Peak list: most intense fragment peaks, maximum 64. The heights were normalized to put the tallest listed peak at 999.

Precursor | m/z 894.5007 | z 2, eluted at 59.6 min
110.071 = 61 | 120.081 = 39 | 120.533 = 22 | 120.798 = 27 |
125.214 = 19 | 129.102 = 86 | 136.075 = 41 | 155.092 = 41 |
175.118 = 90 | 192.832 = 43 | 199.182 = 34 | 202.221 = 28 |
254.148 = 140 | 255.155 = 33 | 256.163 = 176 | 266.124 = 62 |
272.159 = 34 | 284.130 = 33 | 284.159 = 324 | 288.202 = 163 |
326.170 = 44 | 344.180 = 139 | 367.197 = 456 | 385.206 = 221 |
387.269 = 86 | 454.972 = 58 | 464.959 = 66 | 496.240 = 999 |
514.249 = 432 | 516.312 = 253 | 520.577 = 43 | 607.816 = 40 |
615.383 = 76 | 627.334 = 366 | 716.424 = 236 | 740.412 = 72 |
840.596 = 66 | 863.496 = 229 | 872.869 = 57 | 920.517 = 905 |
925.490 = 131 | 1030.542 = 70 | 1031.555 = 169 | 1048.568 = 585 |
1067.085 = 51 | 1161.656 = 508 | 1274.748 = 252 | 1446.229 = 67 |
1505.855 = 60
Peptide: (ac)-AGLTELLQGFTVEVLR (99%)
Calculated monoisotopic mass: 1786.9829 Da
Precursor error: +2.2 ppm
Explained intensity: 87%
Backbone bonds with an ion: 13 of 15
Taxon: Homo sapiens
Measured neutral mass: 1786.987 Da
Stretches of unproven order: A1-L3
Explained peaks: y1 (175.118), y2 (288.202), y3 (387.269), y4 (516.312), y5 (615.383), y6 (716.424), y7 (863.496), y8 (920.517), y9 (1048.568), y10 (1161.656), y11 (1274.748), b3 (284.159), b4 (385.206), b5 (514.249), b6 (627.334), b7 (740.412), b9 (925.490), y9-NH3 (1031.555), b4-H2O (367.197), b5-H2O (496.240), a3 (256.163), internal-GLT-H2O (254.148), internal-GLT (272.159), internal-LTE-H2O (326.170), internal-LTE (344.180), imm F (120.081)

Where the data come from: The origin of the sample is Homo sapiens. Note that fragmentation was by HCD.